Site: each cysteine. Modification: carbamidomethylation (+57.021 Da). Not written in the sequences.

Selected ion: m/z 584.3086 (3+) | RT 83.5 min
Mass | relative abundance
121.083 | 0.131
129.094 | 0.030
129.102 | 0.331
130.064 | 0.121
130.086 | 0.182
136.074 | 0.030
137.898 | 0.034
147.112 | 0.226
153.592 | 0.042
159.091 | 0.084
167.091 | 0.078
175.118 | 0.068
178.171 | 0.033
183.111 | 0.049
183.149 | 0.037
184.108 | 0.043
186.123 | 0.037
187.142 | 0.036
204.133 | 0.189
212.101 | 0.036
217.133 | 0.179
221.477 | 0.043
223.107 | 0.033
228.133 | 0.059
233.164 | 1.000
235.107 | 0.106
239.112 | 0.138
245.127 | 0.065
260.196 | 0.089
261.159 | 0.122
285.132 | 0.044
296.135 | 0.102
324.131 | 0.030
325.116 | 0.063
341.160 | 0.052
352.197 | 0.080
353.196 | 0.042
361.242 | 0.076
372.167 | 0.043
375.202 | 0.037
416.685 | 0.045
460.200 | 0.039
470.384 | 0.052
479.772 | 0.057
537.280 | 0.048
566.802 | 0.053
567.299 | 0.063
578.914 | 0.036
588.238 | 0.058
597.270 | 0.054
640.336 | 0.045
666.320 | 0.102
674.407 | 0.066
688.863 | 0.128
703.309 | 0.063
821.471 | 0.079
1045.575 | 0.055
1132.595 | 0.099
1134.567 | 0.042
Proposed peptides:
1) FINPFSSHFEIATLK [almost certain]
Mods: none
Elemental formula: C84H123N19O22
Precursor error: -2.9 ppm
Cleavages seen: 10 of 14
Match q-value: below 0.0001
Source protein: PIN domain-containing protein (NITMOv2_3055, A0A0K2GF36)
Location: 137-151
Annotated peaks: y1 = 147.112, y2 = 260.196, y3 = 361.242, y6 = 674.407, y7 = 821.471, y8^2 = 479.772, y10 = 1132.595, y10^2 = 566.802, y11^2 = 640.336, y12^2 = 688.863, b2 = 261.159, b3 = 375.202, y1-H2O = 129.102, y1-NH3 = 130.086, a2 = 233.164, int(NP-CO) = 184.108, int(NP) = 212.101, int(PF-CO) = 217.133, int(IN) = 228.133, int(FS) = 235.107, int(PF) = 245.127, int(HF) = 285.132, int(SHF) = 372.167, y10^2 isotope = 567.299

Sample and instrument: The specimen is from Nitrospira moscoviensis. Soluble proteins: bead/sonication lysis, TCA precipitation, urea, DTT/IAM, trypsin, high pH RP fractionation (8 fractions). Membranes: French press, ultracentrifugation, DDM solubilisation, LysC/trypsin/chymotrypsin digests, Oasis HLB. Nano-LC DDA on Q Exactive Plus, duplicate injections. Sample details: run type: fraction series; strain: M-1; genome: NZ_CP011801.1; material: cells; medium: NOB mineral salts medium with nitrite; setting: membrane bioreactor, steady state; extract: soluble protein fraction, high pH reversed-phase fractionated; fraction: high pH fraction 8. Proteolysis was carried out with trypsin.